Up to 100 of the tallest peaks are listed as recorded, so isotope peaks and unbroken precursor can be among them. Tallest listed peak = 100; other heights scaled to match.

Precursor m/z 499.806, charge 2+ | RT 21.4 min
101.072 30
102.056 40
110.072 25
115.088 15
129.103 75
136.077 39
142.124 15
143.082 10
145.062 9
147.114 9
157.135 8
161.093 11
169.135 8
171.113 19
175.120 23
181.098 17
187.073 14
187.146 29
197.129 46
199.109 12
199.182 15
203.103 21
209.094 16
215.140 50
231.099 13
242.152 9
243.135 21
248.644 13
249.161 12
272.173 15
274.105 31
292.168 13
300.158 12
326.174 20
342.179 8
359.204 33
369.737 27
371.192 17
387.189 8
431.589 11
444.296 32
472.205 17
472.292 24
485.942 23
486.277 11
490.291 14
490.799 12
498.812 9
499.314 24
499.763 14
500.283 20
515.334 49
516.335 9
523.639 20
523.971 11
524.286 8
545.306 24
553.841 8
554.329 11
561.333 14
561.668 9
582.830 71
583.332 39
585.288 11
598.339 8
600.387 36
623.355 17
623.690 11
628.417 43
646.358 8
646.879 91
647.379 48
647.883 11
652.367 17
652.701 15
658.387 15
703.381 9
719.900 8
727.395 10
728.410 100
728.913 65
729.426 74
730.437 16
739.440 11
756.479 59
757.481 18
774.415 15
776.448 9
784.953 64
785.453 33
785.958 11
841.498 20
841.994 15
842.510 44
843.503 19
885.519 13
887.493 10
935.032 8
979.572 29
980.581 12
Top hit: LEQLAGVIR - 99%
Modified residues: none | Elemental formula: C44H79N13O13 | Explained intensity: 18% | Cleavages seen: 6 of 8 | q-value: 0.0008 | Precursor neutral mass: 997.597 Da | Residues the ladder does not order: G6-I8
Ions assigned: 175.120 is y1; 444.296 is y4; 515.334 is y5; 628.417 is y6; 756.479 is y7; 885.519 is y8; 243.135 is b2; 371.192 is b3; 215.140 is a2; 490.799 is prec-H2O++; 101.072 is Q immonium; 102.056 is E immonium; 516.335 is y5 iso1; 757.481 is y7 iso1
Probable co-eluting peptide: LTEPTSGEIIYKGQHLEKLSPR, charge 5, m/z 500.08; its peaks: 272.173 is y2; 359.204 is y3; 472.292 is y4; 600.387 is y5; 729.426 is y6; 842.510 is y7; 979.572 is y8

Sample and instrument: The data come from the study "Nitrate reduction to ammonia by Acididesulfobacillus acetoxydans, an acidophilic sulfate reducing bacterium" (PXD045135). The specimen is from Acididesulfobacillus acetoxydans. The sample: strain: DSM 29876; material: cells; medium: anoxic basal medium with glycerol and yeast extract; time: mid-exponential phase; treatment: sulfate as electron acceptor (20 mM sulfate). Digestion: trypsin. Fragmentation was carried out by HCD, with Orbitrap Exploris 480 as the instrument.